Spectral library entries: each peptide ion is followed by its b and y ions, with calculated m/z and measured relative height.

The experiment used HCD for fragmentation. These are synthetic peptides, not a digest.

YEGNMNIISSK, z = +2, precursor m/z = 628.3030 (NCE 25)
147.113  15 = y1
234.145  6 = y2
293.113  57 = b2
321.177  34 = y3
350.135  5 = b3
434.261  18 = y4
464.178  4 = b4
546.771  8 = y10(2+)
547.345  6 = y5
661.388  18 = y6
792.428  20 = y7
906.471  12 = y8
963.493  100 = y9
1092.535  14 = y10

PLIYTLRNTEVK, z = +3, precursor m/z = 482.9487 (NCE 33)
147.113  18 = y1
211.144  17 = b2
480.777  4 = y8(2+)
487.292  8 = b4
618.851  100 = y10(2+)
650.867  7 = b11(2+)
675.393  44 = y11(2+)

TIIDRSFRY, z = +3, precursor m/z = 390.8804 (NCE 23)
182.081  1 = y1
215.139  5 = b2
338.182  1 = y2
364.696  3 = y5(2+)
422.209  4 = y6(2+)
478.751  100 = y7(2+)
535.293  14 = y8(2+)
572.283  1 = y4
599.351  1 = b5

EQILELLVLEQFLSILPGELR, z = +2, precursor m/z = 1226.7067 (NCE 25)
571.320  100 = y5
684.404  76 = y6
726.403  7 = b6
797.488  7 = y7
839.487  8 = b7
884.520  32 = y8
938.556  32 = b8
997.604  7 = y9
1051.640  12 = b9
1144.672  7 = y10
1180.682  12 = b10
1272.731  26 = y11
1401.774  10 = y12
1455.809  25 = b12
1514.858  28 = y13
1568.893  9 = b13
1613.926  7 = y14

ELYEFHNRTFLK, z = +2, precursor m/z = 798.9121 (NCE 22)
147.113  11 = y1
243.134  9 = b2
260.197  10 = y2
406.197  5 = b3
407.265  10 = y3
508.313  6 = y4
531.796  10 = y8(2+)
535.240  10 = b4
596.317  11 = y9(2+)
664.414  11 = y5
669.317  36 = b10(2+)
677.849  36 = y10(2+)
725.859  100 = b11(2+)
734.391  30 = y11(2+)
778.457  24 = y6
819.367  10 = b6
915.516  15 = y7
1062.584  20 = y8
1089.511  13 = b8
1190.559  7 = b9
1191.627  7 = y9
1450.711  10 = b11

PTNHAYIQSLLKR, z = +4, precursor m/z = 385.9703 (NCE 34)
175.119  60 = y1
199.108  4 = b2
208.653  7 = y3(2+)
225.608  33 = b4(2+)
261.127  13 = b5(2+)
265.195  6 = y4(2+)
303.214  48 = y2
308.711  6 = y5(2+)
313.151  11 = b3
342.659  26 = b6(2+)
372.740  6 = y6(2+)
399.201  13 = b7(2+)
410.244  8 = y10(3+)
416.298  100 = y3
429.282  12 = y7(2+)
448.258  3 = y11(3+)
450.210  18 = b4
463.230  9 = b8(2+)
481.940  6 = y12(3+)
506.746  3 = b9(2+)
510.814  8 = y8(2+)
521.247  16 = b5
529.382  28 = y4
546.332  6 = y9(2+)
614.862  4 = y10(2+)
616.414  64 = y5
684.310  24 = b6
744.473  36 = y6
797.394  10 = b7
857.557  7 = y7
925.453  2 = b8
1012.485  1 = b9
1020.620  2 = y8
1091.657  1 = y9